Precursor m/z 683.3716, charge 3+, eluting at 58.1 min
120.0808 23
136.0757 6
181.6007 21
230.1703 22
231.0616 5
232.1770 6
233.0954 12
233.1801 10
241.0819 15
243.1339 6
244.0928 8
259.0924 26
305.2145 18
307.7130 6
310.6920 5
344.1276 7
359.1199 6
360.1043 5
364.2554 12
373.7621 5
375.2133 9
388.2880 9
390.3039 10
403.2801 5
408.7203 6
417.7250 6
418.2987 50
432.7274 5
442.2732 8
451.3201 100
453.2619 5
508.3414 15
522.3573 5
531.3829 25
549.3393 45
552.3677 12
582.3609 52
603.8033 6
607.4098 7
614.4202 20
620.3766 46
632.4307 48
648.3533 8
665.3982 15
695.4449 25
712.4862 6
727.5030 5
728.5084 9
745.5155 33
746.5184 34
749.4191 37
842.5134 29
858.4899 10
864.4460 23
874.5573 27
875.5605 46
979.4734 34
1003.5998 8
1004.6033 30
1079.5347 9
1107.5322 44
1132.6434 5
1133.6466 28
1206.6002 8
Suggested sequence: [TMTpro]-IMAEDDQVFLMK[TMTpro] - almost certain
Modified residues: a TMTpro tag on the N-terminus and a TMTpro tag on K12
Monoisotopic mass: 2047.0979 Da
Precursor error: -2.4 ppm
Matched intensity: 48%
Bond coverage: 11 of 11
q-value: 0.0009
Protein match: Cytoplasmic dynein 1 light intermediate chain 1 (Dync1li1, Q8R1Q8)
Position in protein: 367-378
Precursor neutral mass: 2047.093 Da
Specificity: one end was not made by the enzyme
Order taken from the database: none
What each peak is:
m/z 120.0808: immonium F
m/z 231.0616: int(DD)
m/z 244.0928: int(DQ)
m/z 305.2145: intact tag
m/z 359.1199: int(DDQ)
m/z 360.1043: int(EDD)
m/z 390.3039: a1+
m/z 418.2987: b1+
m/z 451.3201: y1+
m/z 549.3393: b2+
m/z 582.3609: y2+
m/z 620.3766: b3+
m/z 695.4449: y3+
m/z 749.4191: b4+
m/z 842.5134: y4+
m/z 864.4460: b5+
m/z 979.4734: b6+
m/z 1079.5347: a7+
m/z 1107.5322: b7+
m/z 1206.6002: b8+

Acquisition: This one is from Mus musculus. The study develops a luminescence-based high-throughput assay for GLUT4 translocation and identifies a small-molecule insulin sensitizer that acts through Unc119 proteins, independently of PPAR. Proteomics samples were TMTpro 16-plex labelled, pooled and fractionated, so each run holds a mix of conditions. Sample details: multiplex: pooled TMTpro-16plex channels of mixed experimental conditions. The digestion used trypsin. The fragmentation method was HCD, and the measurements were made on Orbitrap Eclipse.